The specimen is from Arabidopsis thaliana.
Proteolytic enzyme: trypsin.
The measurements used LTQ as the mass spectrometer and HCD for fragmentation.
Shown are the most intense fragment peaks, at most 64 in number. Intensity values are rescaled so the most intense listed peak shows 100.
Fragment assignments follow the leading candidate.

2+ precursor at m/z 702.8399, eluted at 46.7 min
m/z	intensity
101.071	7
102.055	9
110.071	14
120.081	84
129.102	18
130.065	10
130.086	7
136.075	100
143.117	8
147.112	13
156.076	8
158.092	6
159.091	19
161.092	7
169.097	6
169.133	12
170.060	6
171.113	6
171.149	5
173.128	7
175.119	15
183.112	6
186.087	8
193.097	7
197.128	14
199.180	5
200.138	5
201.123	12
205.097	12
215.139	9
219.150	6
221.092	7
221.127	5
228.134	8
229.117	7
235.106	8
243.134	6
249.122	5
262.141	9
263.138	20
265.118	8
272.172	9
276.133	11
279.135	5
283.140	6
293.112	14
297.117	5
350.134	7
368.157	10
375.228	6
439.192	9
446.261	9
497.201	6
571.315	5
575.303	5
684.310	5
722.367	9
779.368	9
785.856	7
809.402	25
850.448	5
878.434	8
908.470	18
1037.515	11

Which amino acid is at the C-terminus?
Lysine (K).

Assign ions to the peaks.
y1 147.11 | y2 262.14 | y3 375.23 | y4 446.26 | y5 575.30 | y6 722.37 | y7 809.40 | y8 908.47 | y9 1037.52 | b2 205.10 | b3 368.16 | b4 497.20 | y1-H2O 129.10 | y1-NH3 130.09 | int(GY-CO) 193.10 | int(EV-CO) 201.12 | int(GY) 221.09 | int(EV) 229.12 | int(SF) 235.11 | int(YE-CO) 265.12 | int(YE) 293.11 | int(GYE) 350.13 | imm(E) 102.06 | imm(F) 120.08 | imm(Y) 136.08

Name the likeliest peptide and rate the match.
{"FGYEVSFEALDK": 0.99}

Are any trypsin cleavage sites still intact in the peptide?
Missed sites: 0.